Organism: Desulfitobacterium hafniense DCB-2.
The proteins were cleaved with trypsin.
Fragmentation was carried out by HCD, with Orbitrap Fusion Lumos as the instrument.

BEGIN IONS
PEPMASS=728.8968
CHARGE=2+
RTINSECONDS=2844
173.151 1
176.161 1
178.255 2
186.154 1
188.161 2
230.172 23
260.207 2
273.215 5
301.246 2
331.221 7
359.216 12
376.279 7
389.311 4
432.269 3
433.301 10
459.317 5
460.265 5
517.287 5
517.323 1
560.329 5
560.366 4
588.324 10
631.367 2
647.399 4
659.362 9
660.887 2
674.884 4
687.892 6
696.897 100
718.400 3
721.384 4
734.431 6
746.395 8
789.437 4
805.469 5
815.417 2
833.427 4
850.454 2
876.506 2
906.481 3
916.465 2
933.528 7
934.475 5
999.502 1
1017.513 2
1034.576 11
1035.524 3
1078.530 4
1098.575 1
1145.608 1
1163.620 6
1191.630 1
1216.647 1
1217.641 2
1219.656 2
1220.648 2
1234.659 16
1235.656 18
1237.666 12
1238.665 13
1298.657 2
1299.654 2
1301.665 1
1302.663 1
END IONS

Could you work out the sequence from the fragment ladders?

Precursor (2+) at m/z 728.8968: neutral mass 1455.779 Da.

Here is the b series, read from the N-terminus and starting from a proton (1.007):
b1 359.216: +358.209 = E with the terminal +229.16
b2 460.265: +101.049 = T
b3 517.287: +57.022 = G
b4 588.324: +71.037 = A
b5 659.362: +71.038 = A
b6 746.395: +87.033 = S
b7 833.427: +87.032 = S
b8 934.475: +101.048 = T
Whole peptide (MH+, less water) minus the last b ion: 504.30 = a mass that would fit K(+229.16) + M(+15.99)

These singly charged ions give only part of the sequence: [+229.1629]-ETGAASST{504.30}.

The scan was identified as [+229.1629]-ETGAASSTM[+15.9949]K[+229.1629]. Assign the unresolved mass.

504.30: M[+15.9949]K[+229.1629], 504.293 by calculation
Calculated mass 1455.764 Da; observed 1455.779 Da.

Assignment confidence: firm
What each peak is: 230.172 (whole tag), 331.221 (a1), 359.216 (b1), 376.279 (y1), 432.269 (a2), 459.317 (y2-64), 460.265 (b2), 517.287 (b3), 560.329 (a4), 560.366 (y3-64), 588.324 (b4), 631.367 (a5), 647.399 (y4-64), 659.362 (b5), 696.897 (parent-64^2+), 718.400 (a6), 734.431 (y5-64), 746.395 (b6), 805.469 (y6-64), 815.417 (b7-18), 833.427 (b7), 876.506 (y7-64), 906.481 (a8), 916.465 (b8-18), 933.528 (y8-64), 934.475 (b8), 1017.513 (b9-64), 1034.576 (y9-64), 1098.575 (y9)